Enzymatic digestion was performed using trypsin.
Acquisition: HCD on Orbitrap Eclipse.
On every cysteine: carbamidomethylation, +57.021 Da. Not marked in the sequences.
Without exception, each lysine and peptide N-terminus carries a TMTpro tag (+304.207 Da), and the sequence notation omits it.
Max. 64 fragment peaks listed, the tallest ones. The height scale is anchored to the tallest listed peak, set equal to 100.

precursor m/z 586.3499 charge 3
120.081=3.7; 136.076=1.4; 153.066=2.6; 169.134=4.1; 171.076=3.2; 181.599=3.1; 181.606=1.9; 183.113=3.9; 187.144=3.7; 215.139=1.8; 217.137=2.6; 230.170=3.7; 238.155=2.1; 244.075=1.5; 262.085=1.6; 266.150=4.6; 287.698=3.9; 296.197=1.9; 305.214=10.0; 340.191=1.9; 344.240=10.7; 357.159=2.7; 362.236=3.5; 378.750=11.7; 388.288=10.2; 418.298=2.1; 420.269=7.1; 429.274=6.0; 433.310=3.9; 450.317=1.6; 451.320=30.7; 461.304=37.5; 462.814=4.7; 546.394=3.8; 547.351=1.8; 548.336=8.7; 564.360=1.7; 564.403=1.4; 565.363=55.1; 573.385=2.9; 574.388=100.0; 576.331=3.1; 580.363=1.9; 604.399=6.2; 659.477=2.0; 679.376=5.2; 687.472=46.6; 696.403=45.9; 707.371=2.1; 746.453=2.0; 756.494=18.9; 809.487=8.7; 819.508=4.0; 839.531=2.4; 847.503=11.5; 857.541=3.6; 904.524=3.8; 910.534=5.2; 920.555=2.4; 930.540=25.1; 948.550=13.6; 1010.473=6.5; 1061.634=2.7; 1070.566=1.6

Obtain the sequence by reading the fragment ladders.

Precursor m/z 586.3499, charge 3+, neutral mass 1756.028 Da.

Reading the y ions from the C-terminus, with water plus a proton (19.018) as the start:
y1 451.320: +432.302 = K(+304.21)
y2 565.363: +114.043 = N
y3 696.403: +131.040 = M
y4 809.487: +113.084 = L/I
y5 910.534: +101.047 = T
y6 1070.566: +160.032 = C(+57.02)
Gap from the last y ion to MH+: 686.47 = a gap, left open

b ladder, read from the N-terminal end, beginning with a proton (1.007):
b1 362.236: +361.229 = G with the terminal +304.21
b2 461.304: +99.068 = V
b3 574.388: +113.084 = L/I
b4 687.472: +113.084 = L/I
b5 847.503: +160.031 = C(+57.02)
b6 948.550: +101.047 = T
b7 1061.634: +113.084 = L/I
Difference between MH+ less water and the last b ion: 677.39 = a gap, left open

So the match is GVILCTLMNK, and its mass works out to 1756.024 Da. Note that the steps do not separate L from I.

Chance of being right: 99%
Ion assignments:
b3 574.388
y2 565.363
b4 687.472
y3 696.403
b2 461.304
y1 451.320
b6-H2O 930.540
b6 948.550
b5 847.503
whole tag 305.214
y2-NH3 548.336
y4 809.487
y5 910.534
y3-NH3 679.376
a5 819.508
a2 433.310
a3 546.394
internal-TL-CO 187.144
b1 362.236
b7 1061.634
a6 920.555
a4 659.477
y3-NH3++ 340.191
y2-H2O 547.351
internal-TL 215.139
y6 1070.566
internal-CT 262.085
internal-CT-H2O 244.075